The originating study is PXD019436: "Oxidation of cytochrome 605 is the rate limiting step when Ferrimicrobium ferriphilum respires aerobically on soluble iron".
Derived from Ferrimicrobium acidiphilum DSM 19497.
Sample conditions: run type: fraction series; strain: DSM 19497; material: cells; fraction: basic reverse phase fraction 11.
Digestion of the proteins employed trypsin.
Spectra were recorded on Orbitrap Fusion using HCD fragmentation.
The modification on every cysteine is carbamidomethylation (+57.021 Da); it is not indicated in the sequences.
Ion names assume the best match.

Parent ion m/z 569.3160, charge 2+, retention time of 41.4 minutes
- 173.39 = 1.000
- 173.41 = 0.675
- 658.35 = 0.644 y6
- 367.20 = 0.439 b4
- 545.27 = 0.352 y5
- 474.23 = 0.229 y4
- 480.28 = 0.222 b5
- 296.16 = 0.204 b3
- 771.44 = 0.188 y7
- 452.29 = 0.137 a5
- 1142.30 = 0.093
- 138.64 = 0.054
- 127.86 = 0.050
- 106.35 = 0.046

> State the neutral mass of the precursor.
Using (m/z − 1.00728) × 2, the mass is 1136.617 Da.

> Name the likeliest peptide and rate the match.
1. (-17.03)-QLAAILASPDR, probability 99%

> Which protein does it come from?
Aclacinomycin methylesterase RdmC (rdmC, A0A0D8FR50), residues 205 to 215.

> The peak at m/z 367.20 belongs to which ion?
m/z: 367.20 | Ion: b4 | Description: the first 4 residues (QLAA), charge 1+